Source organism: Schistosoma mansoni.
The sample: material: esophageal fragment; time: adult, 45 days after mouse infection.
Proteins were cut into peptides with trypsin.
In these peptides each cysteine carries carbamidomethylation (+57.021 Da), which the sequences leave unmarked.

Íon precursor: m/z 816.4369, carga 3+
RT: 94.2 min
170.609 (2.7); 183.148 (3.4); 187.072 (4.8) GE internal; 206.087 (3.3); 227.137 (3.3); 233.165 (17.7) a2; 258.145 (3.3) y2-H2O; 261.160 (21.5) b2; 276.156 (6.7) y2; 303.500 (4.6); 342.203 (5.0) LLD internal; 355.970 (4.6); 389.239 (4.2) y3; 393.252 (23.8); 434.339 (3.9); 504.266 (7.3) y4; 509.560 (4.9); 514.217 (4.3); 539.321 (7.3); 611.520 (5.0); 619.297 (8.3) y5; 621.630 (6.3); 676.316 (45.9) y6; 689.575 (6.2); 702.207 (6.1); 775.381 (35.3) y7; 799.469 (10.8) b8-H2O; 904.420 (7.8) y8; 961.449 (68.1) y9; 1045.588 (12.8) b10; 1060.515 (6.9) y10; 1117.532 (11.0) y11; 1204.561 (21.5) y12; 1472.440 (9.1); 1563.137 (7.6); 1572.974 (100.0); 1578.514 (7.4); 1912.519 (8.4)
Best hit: LFLSAATLLDVVSGVGEVGDDIEK
Conf.: 99%
PTMs: none; Formula: C109H179N25O38; Calculated monoisotopic mass: 2446.2843 Da; Precursor mass error: +1.9 ppm; Explained intensity: 57%; Bonds covered: 13 of 23; Protein match: Vta1 domain-containing protein (G4VTT5); Location: 113-136; Species: Schistosoma mansoni; Neutral mass: 2446.289 Da; Order taken from the database: L1-F2, L3-D10, E23-K24